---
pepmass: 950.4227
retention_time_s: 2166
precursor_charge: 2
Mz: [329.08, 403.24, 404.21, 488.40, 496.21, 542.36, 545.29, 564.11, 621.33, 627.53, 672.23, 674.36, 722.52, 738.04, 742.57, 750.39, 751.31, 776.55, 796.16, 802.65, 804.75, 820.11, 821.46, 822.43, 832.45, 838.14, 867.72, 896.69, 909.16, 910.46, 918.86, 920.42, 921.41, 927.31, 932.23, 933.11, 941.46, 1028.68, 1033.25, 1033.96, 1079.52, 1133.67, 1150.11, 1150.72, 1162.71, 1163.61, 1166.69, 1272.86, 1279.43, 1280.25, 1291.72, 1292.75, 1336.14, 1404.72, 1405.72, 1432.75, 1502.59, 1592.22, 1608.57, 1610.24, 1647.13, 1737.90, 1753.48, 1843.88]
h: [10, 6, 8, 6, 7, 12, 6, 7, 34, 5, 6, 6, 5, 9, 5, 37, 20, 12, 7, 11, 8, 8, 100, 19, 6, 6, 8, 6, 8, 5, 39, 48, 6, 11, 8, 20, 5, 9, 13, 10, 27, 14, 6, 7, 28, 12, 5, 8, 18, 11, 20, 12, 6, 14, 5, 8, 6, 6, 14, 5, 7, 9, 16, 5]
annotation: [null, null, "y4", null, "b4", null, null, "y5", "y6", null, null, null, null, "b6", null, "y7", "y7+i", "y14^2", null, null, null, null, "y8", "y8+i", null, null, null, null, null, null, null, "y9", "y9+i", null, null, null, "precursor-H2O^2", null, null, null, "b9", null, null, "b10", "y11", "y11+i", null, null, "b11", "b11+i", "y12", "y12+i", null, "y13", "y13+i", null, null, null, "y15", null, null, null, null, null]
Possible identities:
* C[Carbamidomethyl]MGM[Oxidation]LEEIVAEGC[Carbamidomethyl]SAVK (0.95)
Explained intensity: 58% | Bonds covered: 11 of 16 | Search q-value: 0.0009 | Observed mass: 1898.831 Da

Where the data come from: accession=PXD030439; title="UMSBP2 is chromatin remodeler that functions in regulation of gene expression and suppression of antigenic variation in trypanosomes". The material is from Trypanosoma brucei. Conditions of this sample: material: cell lysate; treatment: affinity pull-down with TbUMSBP2 bait; extract: high-salt eluate, SDS-PAGE gel band, tryptic digest. For digestion, trypsin was used. Spectra were recorded on LTQ Orbitrap using CID fragmentation. The fragment scans are low resolution (about ±0.5 m/z).